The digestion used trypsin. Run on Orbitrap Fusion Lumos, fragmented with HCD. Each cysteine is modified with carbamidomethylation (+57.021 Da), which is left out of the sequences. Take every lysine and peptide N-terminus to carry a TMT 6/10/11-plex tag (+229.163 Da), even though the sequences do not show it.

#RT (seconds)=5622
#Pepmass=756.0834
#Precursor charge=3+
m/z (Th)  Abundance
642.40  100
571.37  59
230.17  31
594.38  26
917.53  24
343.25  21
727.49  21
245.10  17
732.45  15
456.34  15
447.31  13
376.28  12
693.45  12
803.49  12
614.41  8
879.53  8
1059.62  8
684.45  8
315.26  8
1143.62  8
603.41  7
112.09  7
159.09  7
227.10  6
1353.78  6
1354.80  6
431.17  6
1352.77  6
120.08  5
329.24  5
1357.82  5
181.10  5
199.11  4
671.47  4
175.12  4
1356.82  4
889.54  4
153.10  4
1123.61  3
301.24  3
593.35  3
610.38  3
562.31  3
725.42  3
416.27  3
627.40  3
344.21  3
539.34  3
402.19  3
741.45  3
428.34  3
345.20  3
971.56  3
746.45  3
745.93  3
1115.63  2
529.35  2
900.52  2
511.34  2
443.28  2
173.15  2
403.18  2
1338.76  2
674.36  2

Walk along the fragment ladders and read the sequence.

A neutral mass of 2265.228 Da follows from the precursor at m/z 756.0834 with charge 3+.

y ladder from the C-terminus, baseline water + proton = 19.018:
y1 376.28: +357.26 = K(+229.16)
y2 447.31: +71.03 = A
y3 594.38: +147.07 = F
y4 693.45: +99.07 = V
y5 879.53: +186.08 = W
y7 1123.61: +244.08 = possibly D + E, or M(+15.99) + P (order not shown)
Difference between MH+ and the last y ion: 1142.63 = an unresolved gap

The b series goes from the N-terminus, and its starting value is a proton (1.007):
b1 343.25: +342.24 = L/I with the terminal +229.16
b2 456.34: +113.09 = L/I
b3 603.41: +147.07 = F
b4 732.45: +129.04 = E
b5 803.49: +71.04 = A
b6 917.53: +114.04 = N
b8 1143.62: +226.09 = possibly E + P (order not shown)

Result: LLFEAN<gap 226.09><gap 244.08>WVFAK, incomplete where a mass is shown. L is written for L/I.

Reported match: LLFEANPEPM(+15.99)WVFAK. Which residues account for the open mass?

The gap of 226.09 is PE, calculated 226.095.
The gap of 244.08 is PM(+15.99), calculated 244.088.
Total: 2265.227 Da calculated, 2265.228 Da from the precursor.

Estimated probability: 99%
Ion assignments:
m/z 120.08: immonium F
m/z 159.09: immonium W
m/z 230.17: cleaved tag
m/z 315.26: a1
m/z 343.25: b1
m/z 376.28: y1
m/z 428.34: a2
m/z 431.17: internal-PM(+15.99)W
m/z 447.31: y2
m/z 456.34: b2
m/z 562.31: y7^2+
m/z 594.38: y3
m/z 603.41: b3
m/z 693.45: y4
m/z 732.45: b4
m/z 803.49: b5
m/z 879.53: y5
m/z 889.54: a6
m/z 917.53: b6
m/z 1059.62: y7-CH4SO
m/z 1115.63: a8
m/z 1123.61: y7
m/z 1143.62: b8